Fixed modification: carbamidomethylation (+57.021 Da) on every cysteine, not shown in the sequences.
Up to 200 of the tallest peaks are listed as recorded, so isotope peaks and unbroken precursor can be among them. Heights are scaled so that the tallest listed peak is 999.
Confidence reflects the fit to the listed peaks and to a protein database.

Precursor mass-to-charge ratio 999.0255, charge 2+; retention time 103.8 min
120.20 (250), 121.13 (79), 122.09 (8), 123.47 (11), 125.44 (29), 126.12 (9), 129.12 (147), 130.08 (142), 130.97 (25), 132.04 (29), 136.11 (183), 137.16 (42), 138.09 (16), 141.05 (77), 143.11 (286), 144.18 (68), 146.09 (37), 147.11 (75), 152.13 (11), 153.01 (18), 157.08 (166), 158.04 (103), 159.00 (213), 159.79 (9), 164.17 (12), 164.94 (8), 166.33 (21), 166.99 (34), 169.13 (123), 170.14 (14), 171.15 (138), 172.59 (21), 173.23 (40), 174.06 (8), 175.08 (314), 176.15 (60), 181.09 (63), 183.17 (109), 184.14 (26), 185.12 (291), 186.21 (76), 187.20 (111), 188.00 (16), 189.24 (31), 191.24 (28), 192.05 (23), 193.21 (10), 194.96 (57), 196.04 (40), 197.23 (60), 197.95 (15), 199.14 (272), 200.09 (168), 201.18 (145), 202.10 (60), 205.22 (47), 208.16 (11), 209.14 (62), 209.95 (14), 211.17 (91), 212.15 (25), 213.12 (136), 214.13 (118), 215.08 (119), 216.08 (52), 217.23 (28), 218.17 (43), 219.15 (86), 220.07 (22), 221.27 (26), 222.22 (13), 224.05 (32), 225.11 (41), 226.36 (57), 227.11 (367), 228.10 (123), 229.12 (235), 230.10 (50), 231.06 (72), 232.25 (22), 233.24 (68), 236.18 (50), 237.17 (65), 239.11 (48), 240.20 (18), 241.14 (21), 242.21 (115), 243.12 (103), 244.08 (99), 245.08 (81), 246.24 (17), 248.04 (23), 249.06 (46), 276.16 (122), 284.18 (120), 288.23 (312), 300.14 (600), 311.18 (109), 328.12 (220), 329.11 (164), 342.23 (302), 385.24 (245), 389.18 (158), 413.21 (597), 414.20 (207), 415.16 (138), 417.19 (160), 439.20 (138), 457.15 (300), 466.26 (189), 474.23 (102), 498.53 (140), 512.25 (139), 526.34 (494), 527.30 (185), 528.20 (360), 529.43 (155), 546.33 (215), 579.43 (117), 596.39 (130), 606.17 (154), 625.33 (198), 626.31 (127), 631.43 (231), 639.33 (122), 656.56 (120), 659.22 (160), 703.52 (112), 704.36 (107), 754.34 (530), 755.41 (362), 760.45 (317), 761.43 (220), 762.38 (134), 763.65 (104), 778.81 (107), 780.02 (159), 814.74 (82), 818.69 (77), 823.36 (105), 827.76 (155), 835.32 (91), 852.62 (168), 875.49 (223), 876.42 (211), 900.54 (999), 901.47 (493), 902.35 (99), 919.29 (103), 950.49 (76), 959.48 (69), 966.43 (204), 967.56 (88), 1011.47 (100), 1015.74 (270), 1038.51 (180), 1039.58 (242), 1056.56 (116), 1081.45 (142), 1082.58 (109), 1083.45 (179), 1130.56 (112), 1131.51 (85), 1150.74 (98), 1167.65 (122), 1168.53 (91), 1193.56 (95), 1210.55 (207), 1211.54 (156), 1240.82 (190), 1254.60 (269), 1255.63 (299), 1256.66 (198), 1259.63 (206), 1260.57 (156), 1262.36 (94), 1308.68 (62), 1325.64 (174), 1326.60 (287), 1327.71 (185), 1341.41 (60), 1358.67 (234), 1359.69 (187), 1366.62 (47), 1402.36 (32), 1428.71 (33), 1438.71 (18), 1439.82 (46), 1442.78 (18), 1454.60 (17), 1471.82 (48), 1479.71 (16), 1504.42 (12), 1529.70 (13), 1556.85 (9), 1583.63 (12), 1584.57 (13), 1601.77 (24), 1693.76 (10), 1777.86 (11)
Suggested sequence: AIDILLVEDDPGDELITR
Certainty: almost certain, 99%
Modifications: none | Monoisotopic mass: 1996.0365 Da | Precursor error: -0.0 ppm | Share of listed intensity explained: 25% | Bond coverage: 12 of 17 | Source protein: Response regulator receiver (MSMEI_5970, I7FU65) | Protein's organism: Mycolicibacterium smegmatis | Neutral mass: 1996.036 Da | Stretches of unproven order: A1-I2, P11-D13, E14-L15
What each peak is: 900.54 y8, 300.14 b3, 413.21 b4, 526.34 b5, 901.47 y8 isotope, 175.08 y1, 185.12 b2, 385.24 a4, 1358.67 y12, 631.43 y5, 414.20 b4 isotope, 1259.63 y11, 1359.69 y12 isotope, 527.30 b5 isotope, 157.08 y1-H2O or a2, 389.18 y3, 1260.57 y11 isotope, 276.16 y2, 639.33 b6, 1130.56 y10, 1131.51 y10 isotope, 1471.82 y13, 1366.62 b13

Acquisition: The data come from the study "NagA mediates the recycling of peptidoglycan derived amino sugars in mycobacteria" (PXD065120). Sample: Mycolicibacterium smegmatis. The sample: material: whole cells; medium: Middlebrook 7H9; time: mid-exponential phase (OD600 0.8); genotype: wild type. Proteolysis was carried out with trypsin. The measurements were made on Orbitrap Fusion. The fragment scans are low resolution (about ±0.5 m/z).